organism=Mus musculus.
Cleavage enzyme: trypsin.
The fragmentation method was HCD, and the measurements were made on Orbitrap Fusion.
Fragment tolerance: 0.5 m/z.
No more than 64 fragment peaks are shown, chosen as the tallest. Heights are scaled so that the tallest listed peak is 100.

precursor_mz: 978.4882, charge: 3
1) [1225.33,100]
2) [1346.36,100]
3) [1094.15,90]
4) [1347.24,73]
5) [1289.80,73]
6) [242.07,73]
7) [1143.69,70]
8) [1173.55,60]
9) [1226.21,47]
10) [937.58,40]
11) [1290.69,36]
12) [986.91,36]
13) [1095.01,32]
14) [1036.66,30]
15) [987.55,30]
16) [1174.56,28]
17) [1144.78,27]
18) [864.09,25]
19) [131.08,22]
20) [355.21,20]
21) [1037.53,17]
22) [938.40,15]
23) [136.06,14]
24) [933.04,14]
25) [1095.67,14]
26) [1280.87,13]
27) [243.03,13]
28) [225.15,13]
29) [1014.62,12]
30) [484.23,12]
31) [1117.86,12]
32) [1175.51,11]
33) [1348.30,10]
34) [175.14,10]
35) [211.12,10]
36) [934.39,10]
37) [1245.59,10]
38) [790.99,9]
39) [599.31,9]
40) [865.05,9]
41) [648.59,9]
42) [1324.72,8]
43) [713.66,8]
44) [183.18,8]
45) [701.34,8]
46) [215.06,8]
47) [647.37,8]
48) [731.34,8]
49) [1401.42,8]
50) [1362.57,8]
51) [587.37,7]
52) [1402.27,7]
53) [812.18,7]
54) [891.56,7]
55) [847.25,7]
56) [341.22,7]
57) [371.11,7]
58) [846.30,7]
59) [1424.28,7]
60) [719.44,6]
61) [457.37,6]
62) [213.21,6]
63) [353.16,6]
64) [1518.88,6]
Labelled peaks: imm(Y) (136.06); y1 (175.14); b2-NH3 (225.15); b2 (242.07); b3 (355.21); b4 (484.23); y10(2+) (587.37); b5 (647.37); y15(2+) (864.09); y16(2+) (937.58); y17(2+) (986.91); y18(2+) or b18(2+) (1036.66); y19(2+) (1094.15); y20(2+) (1143.69); y10 (1173.55); y10 M+1 (1174.56); y21(2+) (1225.33); y22-H2O(2+) (1280.87); y22(2+) (1289.80); y23(2+) (1346.36)
Sequence: LQLEYVDVVFANRPDPNTPMEETVR picked at isotope +1 (90%); or EEDLEDGSKGGGDILKSLENTVTTAINK (5%)
Another sequence also explains some of the peaks.
Formula: C129H202N34O42S
Bond coverage: 10 of 24
Neutral mass: 2932.443 Da (M+1 peak)
Order not fixed by the main ion series: L1-Q2, D7-V8, A11-D15, P16-V24